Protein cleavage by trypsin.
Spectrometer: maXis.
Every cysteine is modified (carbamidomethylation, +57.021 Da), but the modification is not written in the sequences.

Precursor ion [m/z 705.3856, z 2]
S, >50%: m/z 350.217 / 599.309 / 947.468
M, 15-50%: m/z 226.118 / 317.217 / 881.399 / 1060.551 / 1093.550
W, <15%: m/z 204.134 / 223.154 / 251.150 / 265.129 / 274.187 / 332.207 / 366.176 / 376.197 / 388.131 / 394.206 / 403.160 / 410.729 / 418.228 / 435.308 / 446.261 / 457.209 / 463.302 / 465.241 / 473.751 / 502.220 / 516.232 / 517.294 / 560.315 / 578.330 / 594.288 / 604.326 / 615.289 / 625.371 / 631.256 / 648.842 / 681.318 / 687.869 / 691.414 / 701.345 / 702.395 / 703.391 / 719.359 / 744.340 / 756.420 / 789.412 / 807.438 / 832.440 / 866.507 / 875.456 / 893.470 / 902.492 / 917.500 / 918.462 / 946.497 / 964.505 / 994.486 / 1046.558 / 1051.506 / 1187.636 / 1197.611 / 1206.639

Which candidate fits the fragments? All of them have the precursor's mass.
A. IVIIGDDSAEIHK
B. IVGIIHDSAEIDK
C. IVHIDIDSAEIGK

Option C. The b and y ion matches total 3 for A, 3 for B and 20 for C.

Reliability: 0.99
Explained peaks: y2 = 204.13, internal HI-CO = 223.15, internal HI = 251.15, y3 = 317.22, b3-H2O = 332.21, b3 = 350.22, internal HID = 366.18, a4 = 435.31, y4 = 446.26, b4 = 463.30, internal VHID = 465.24, b9-H2O++ = 473.75, y5 = 517.29, b5-H2O = 560.32, b5 = 578.33, y11++ = 599.31, y6 = 604.33, y12++ = 648.84, b6 = 691.41, y7-H2O = 701.35, y7 = 719.36, y8 = 832.44, b8-H2O = 875.46, b8 = 893.47, b9-H2O = 946.50, y9 = 947.47, b9 = 964.51, y10 = 1060.55, b10 = 1093.55, y11 = 1197.61, b11 = 1206.64